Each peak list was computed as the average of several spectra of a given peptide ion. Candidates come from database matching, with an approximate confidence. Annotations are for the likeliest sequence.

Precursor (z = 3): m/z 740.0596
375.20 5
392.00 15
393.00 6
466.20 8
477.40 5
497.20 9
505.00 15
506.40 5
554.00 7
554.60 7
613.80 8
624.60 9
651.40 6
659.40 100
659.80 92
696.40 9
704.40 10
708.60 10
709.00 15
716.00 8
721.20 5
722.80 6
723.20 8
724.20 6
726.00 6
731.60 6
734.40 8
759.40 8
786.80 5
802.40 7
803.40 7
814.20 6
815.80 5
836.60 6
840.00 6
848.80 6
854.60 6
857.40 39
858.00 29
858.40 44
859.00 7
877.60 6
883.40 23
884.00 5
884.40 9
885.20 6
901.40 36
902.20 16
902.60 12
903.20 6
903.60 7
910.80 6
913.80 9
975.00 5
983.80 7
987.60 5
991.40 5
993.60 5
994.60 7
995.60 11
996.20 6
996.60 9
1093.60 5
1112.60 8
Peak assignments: 375.20: y3+ | 497.20: y9++ | 659.40: y12++ | 709.00: y13++ | 759.40: y14++ | 857.40: y16++ | 995.60: y18++ | 392.00: b3+ | 505.00: b4+ | 802.40: b7+ | 901.40: b8+ | 883.40: b8-H2O+ | 913.80: y17++ or b17-H2O++
Top candidate: DIYLPVTVPINPDGTFTIDK (confidence 99%)
Modifications: none; Chemical formula: C103H160N22O32; Calculated monoisotopic mass: 2217.1569 Da; Backbone bonds with an ion: 8 of 19; Residues the ladder does not order: D1-I2, P5-V6, P9-N11, P12-T17, I18-K20

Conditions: The material is from Danio rerio. Fragmentation technique: CID. Fragment tolerance: 0.5 m/z.